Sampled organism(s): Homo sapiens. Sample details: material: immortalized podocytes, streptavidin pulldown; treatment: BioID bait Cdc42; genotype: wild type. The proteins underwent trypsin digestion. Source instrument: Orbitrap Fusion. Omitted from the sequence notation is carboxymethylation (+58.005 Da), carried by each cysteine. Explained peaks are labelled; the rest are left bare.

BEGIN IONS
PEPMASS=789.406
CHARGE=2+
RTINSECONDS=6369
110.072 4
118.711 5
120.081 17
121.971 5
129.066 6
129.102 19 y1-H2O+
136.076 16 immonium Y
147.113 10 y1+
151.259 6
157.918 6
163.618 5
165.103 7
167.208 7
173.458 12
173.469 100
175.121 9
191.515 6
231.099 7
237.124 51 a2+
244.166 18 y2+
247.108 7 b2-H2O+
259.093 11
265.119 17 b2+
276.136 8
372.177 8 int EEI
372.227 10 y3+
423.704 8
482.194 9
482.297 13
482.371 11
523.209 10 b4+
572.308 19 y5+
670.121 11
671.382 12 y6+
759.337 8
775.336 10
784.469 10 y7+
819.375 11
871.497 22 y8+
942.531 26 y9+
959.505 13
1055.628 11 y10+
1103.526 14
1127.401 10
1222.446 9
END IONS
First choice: TYEEIASLVAEQPK (very strong, 99%)
Modified residues: none | Chemical formula: C70H112N16O25 | Bonds covered: 10 of 13 | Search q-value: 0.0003